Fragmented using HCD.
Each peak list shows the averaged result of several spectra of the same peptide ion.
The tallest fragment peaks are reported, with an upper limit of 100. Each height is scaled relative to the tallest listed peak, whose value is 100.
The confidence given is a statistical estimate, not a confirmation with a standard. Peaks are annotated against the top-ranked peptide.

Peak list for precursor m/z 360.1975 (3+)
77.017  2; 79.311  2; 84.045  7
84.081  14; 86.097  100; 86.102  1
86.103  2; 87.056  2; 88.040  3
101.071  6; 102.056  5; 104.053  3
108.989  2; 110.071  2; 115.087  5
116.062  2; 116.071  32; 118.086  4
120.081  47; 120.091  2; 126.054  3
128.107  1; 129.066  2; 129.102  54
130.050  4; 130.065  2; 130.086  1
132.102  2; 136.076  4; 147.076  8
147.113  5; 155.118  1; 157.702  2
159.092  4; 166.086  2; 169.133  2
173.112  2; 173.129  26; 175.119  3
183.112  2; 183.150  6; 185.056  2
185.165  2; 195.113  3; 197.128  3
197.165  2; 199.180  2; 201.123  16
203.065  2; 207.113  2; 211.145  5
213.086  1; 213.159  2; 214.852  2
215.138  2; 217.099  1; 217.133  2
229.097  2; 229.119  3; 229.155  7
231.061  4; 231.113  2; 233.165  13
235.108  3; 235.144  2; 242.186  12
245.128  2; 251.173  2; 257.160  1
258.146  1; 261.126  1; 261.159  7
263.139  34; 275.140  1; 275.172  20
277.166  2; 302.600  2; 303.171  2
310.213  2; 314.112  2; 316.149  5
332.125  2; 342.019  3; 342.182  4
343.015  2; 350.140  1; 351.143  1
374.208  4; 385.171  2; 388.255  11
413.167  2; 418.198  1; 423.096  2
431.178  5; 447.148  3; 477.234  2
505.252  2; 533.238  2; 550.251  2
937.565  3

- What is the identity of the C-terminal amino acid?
  Q = glutamine.

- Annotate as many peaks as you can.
  imm(L/I) at 86.097, imm(F) at 120.081, a2 at 173.129, y2 at 275.172, b2 at 201.123, imm(K-NH3) at 84.081, int(FL-CO) at 233.165, int(IK) at 242.186, y3 at 388.255, y1 at 147.076, int(FL) at 261.159, imm(Q-NH3) at 84.045, imm(Q) at 101.071, b4 at 431.178, b3 at 316.149, y1-NH3 at 130.050, int(DD) at 231.061, imm(D) at 88.040, int(LD) at 229.119, y4 2+ at 251.173, b4-H2O at 413.167, y1-H2O at 129.066, int(DD-CO) at 203.065, b2-H2O at 183.112, y2-NH3 at 258.146, y2-H2O at 257.160

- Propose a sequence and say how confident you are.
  {"SLDDFLIKQ": "secure, 99%"}

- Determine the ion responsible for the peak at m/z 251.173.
  The peak at m/z 251.173 comes from y4 2+, that is, the last 4 residues (LIKQ), charge 2+.

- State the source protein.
  DNA-binding protein H-NS (hns, P0ACF8), residues 129 to 137.